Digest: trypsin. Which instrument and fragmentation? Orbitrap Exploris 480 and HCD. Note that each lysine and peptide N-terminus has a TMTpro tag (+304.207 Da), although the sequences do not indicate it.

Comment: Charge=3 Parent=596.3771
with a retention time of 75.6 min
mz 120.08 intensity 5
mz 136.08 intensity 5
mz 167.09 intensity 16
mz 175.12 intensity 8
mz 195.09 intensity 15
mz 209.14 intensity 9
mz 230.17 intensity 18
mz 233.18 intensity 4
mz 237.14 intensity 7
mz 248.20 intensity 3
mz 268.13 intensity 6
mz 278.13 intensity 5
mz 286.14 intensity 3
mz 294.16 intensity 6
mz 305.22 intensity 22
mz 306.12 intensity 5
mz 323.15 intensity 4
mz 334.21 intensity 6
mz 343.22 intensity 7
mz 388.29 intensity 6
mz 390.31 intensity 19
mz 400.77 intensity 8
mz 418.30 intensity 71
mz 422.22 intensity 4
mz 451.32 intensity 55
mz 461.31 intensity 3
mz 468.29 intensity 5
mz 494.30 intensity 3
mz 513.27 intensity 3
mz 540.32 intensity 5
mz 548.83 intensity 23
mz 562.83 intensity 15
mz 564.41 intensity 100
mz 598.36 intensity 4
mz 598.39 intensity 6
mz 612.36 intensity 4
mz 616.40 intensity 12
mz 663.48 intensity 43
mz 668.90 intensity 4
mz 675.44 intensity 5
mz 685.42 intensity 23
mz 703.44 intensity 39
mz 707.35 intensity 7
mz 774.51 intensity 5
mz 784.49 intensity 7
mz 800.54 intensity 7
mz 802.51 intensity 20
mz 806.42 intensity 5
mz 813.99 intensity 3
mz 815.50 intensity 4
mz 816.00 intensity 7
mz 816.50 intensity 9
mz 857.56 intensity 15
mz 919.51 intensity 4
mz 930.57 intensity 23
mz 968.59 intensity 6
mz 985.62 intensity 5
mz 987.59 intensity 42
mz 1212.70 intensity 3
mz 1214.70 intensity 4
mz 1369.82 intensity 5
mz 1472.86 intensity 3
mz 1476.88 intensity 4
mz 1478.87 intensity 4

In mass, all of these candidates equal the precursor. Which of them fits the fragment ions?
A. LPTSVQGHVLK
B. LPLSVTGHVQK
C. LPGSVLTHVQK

A. Matched b and y ions by option: 17 for A, 6 for B and 6 for C.

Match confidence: 0.99
Fragment matches: {"167.09": "internal-GH-CO", "195.09": "internal-GH", "209.14": "internal-HV-CO", "237.14": "internal-HV", "268.13": "internal-PTS-H2O", "286.14": "internal-PTS", "294.16": "internal-GHV", "305.22": "cleaved tag", "323.15": "internal-QGH", "390.31": "a1", "400.77": "y4(2+)", "418.30": "b1", "422.22": "internal-VQGH", "451.32": "y1", "513.27": "internal-PTSVQ", "562.83": "b8(2+)", "564.41": "y2", "598.39": "b3-H2O", "612.36": "b9(2+)", "616.40": "b3", "663.48": "y3", "668.90": "b10(2+)", "675.44": "a4", "703.44": "b4", "774.51": "a5", "784.49": "b5-H2O", "800.54": "y4", "802.51": "b5", "857.56": "y5", "930.57": "b6", "968.59": "y6-NH3", "985.62": "y6", "987.59": "b7", "1369.82": "y10"}